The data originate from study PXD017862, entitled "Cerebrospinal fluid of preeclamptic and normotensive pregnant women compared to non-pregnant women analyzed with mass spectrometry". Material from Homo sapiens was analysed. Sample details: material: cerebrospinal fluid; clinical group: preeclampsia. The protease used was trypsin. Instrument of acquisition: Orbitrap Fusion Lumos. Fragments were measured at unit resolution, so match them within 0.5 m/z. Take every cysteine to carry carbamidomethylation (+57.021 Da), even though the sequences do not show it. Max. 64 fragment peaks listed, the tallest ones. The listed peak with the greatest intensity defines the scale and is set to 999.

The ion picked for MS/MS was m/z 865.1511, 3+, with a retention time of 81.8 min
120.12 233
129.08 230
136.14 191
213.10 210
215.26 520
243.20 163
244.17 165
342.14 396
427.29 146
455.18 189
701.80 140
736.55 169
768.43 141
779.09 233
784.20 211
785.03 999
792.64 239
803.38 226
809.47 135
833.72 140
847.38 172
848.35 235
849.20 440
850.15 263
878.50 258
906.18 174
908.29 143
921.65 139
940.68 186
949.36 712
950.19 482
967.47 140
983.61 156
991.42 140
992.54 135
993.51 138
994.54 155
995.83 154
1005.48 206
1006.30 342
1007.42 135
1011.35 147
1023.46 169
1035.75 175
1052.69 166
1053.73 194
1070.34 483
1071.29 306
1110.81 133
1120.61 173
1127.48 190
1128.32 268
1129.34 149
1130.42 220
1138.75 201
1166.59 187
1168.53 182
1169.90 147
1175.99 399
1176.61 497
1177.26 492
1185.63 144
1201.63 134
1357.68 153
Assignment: EIPDEISILLLGVAHFKGQWVTK (prob. 0.99)
Modified residues: none; Elemental formula: C122H193N29O33; Share of listed intensity explained: 31%; Protein match: Pigment epithelium-derived factor (SERPINF1, P36955); Residues: 198-220; Species: Homo sapiens; Precursor neutral mass: 2592.431 Da; Order not shown by the fragments: E1-I2, P3-D4, S7-I8, G12-V13, F16-G18, Q19-K23
Ions assigned:
mz,ion
993.51,y8
1130.42,y9
1201.63,y10
1357.68,y12
792.64,y14^2+
849.20,y15^2+
949.36,y17^2+
1005.48,y18^2+
1070.34,y19^2+
1176.61,y21^2+
243.20,b2
455.18,b4
967.47,b18^2+
129.08,y1-18
215.26,a2
120.12,F immonium